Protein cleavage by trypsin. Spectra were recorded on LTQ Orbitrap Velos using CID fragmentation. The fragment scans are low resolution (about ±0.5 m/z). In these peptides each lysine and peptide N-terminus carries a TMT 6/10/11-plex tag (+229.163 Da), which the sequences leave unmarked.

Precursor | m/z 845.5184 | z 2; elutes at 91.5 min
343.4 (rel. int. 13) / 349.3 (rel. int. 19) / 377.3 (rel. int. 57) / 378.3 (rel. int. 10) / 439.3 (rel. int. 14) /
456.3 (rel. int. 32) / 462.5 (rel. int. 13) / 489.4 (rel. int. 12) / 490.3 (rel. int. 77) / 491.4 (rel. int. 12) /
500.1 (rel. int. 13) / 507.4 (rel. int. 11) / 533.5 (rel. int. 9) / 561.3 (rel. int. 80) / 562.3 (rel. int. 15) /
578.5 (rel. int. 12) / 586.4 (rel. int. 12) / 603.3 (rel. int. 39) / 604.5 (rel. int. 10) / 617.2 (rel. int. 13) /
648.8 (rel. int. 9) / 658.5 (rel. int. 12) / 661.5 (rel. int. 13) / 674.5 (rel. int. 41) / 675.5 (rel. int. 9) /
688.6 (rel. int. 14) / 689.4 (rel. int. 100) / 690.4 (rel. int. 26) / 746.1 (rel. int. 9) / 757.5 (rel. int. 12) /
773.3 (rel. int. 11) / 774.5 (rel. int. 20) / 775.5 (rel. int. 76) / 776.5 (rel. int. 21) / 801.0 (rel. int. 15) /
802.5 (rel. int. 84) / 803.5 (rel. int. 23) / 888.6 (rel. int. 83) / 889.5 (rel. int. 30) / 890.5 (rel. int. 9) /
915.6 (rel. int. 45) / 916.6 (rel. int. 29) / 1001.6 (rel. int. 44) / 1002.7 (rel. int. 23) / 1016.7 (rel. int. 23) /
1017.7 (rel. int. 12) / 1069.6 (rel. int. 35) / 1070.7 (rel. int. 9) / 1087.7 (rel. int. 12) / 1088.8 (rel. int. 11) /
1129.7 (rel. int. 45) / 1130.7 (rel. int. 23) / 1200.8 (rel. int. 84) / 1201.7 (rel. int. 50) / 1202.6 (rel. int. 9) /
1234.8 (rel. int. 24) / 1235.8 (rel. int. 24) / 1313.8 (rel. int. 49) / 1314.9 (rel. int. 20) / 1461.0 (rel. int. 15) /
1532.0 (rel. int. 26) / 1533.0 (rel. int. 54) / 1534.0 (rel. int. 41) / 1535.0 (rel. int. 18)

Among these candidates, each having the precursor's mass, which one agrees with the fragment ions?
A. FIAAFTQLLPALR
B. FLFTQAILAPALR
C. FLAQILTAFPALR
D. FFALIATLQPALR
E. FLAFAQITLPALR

C
Matched b and y ion counts: 8 for A, 6 for B, 18 for C, 6 for D and 9 for E.

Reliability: firm
Fragment annotation: 349.3 (a1) | 377.3 (b1) | 378.3 (b1 13C) | 439.3 (y4-17) | 456.3 (y4) | 462.5 (a2) | 490.3 (b2) | 491.4 (b2 13C) | 533.5 (a3) | 561.3 (b3) | 562.3 (b3 13C) | 586.4 (y5-17) | 603.3 (y5) | 604.5 (y5 13C) | 661.5 (a4) | 674.5 (y6) | 675.5 (y6 13C) | 689.4 (b4) | 690.4 (b4 13C) | 757.5 (y7-18) | 774.5 (a5) | 775.5 (y7) | 776.5 (y7 13C) | 802.5 (b5) | 803.5 (b5 13C) | 888.6 (y8) | 889.5 (y8 13C) | 915.6 (b6) | 916.6 (b6 13C) | 1001.6 (y9) | 1002.7 (y9 13C) | 1016.7 (b7) | 1017.7 (b7 13C) | 1069.6 (b8-18) | 1070.7 (b8-18 13C) | 1087.7 (b8) | 1088.8 (b8 13C) | 1129.7 (y10) | 1130.7 (y10 13C) | 1200.8 (y11) | 1201.7 (y11 13C) | 1234.8 (b9) | 1313.8 (y12) | 1314.9 (y12 13C)